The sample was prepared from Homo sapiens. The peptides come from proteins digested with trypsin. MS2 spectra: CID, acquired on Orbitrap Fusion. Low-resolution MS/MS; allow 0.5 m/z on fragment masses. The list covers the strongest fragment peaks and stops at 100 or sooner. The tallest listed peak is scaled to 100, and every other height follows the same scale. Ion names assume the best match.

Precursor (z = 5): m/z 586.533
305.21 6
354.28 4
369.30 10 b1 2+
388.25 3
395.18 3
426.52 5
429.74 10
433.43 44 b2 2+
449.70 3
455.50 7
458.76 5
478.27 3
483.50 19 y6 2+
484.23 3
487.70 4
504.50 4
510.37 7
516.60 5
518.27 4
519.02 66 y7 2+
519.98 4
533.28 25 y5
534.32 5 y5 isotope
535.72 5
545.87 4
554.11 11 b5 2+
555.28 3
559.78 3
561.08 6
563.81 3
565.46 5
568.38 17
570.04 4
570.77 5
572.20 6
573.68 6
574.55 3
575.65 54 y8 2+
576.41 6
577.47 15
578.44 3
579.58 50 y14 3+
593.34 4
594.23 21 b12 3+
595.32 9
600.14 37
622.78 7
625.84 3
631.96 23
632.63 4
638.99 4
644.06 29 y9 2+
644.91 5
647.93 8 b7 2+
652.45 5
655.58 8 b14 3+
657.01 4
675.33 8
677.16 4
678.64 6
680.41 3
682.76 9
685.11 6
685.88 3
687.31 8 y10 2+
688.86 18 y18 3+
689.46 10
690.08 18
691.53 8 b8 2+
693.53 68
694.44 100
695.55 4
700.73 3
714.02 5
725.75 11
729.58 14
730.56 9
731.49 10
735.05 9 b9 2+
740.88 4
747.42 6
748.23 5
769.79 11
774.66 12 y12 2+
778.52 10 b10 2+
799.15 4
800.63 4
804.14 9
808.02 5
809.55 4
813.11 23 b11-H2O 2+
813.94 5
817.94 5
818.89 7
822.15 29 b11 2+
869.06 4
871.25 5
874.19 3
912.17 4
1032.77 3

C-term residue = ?
R, that is, arginine.

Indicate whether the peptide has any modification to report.
Yes, modified as follows: a TMTpro tag on the N-terminus, a TMTpro tag on K1 and a TMTpro tag on K15.

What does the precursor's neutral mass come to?
2927.629 Da [(m/z − 1.00728) × 5].

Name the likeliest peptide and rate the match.
[TMTpro]-K[TMTpro]QPGSSTSSSSHLAK[TMTpro]PSSSR, firm, 99%

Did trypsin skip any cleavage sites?
Missed cleavages: 1; C-terminal to K1.

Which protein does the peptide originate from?
ORC ubiquitin ligase 1 (OBI1, Q5W0B1), residues 300 to 319.

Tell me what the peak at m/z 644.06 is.
Peak at m/z 644.06, assigned y9 2+: the last 9 residues (HLAKPSSSR), charge 2+.